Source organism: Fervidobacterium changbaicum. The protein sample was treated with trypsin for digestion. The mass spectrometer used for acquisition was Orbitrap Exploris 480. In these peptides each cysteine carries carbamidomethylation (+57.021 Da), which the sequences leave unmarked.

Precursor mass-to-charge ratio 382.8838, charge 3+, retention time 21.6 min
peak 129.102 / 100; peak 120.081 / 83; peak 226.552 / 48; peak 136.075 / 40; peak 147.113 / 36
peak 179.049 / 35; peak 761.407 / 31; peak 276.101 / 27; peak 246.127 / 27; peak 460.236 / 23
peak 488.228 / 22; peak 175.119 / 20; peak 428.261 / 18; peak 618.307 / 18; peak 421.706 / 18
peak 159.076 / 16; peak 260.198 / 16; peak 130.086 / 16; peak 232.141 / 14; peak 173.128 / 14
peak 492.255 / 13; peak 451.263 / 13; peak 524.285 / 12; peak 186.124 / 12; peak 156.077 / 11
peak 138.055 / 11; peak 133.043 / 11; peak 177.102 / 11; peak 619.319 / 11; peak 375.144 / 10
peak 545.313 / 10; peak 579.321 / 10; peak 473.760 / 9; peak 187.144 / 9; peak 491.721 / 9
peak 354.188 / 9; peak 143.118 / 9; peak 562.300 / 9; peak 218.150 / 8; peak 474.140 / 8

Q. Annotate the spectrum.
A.
mz,ion
147.113,y1 +K
260.198,y2 +L
187.144,y3++ +I
761.407,y7
473.760,y9++ +GK
524.285,y10++ +T
129.102,y1-H2O
130.086,y1-NH3
492.255,b10-NH3++
173.128,a2

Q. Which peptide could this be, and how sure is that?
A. VTGKDGESILK (prob. 99%)

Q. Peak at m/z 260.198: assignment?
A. m/z 260.198 is identified as y2, representing the last 2 residues (LK), charge 1+.

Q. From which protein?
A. GGDEF domain-containing protein (CBS1_02110, A0ABX5QQD4), residues 370 to 380.